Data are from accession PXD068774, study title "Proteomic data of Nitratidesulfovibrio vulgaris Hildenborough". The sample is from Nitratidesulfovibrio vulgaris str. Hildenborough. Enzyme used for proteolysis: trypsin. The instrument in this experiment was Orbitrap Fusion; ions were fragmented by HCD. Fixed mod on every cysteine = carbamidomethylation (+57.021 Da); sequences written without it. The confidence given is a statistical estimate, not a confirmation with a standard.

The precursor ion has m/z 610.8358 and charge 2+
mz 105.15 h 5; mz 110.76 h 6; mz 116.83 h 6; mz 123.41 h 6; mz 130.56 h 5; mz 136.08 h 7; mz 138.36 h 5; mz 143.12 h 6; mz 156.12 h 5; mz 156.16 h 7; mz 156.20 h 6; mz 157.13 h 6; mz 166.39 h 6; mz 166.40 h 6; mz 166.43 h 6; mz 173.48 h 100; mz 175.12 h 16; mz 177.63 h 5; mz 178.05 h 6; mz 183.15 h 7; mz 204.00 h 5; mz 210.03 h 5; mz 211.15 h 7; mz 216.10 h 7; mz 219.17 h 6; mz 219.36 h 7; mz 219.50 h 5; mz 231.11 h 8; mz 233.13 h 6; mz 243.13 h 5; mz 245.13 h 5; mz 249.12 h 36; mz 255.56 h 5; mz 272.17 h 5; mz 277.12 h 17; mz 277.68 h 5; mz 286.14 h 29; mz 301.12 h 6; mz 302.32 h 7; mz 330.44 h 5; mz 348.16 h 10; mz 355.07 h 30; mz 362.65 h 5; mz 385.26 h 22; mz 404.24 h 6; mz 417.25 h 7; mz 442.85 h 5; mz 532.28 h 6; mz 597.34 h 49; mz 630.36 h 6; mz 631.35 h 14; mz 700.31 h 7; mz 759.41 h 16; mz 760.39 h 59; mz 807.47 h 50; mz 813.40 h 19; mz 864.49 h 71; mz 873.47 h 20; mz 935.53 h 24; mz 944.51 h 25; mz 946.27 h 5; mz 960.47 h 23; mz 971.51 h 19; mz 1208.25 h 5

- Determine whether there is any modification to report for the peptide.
  None to report.

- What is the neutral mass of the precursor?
  The calculation (m/z − 1.00728) × 2 returns 1219.657 Da.

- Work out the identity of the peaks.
  y1 175.12
y2 272.17
y3 385.26
y5 597.34
y7 807.47
y7^2 404.24
y8 864.49
y9 935.53
b3 286.14

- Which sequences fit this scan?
  GDLAGPLPDLPR 0.99

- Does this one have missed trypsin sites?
  None were missed.

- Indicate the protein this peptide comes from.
  histidine kinase (DVU_0119, Q72FU4), residues 219 to 230.

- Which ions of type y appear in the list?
  y1, y2, y3, y5, y7, y8 and y9.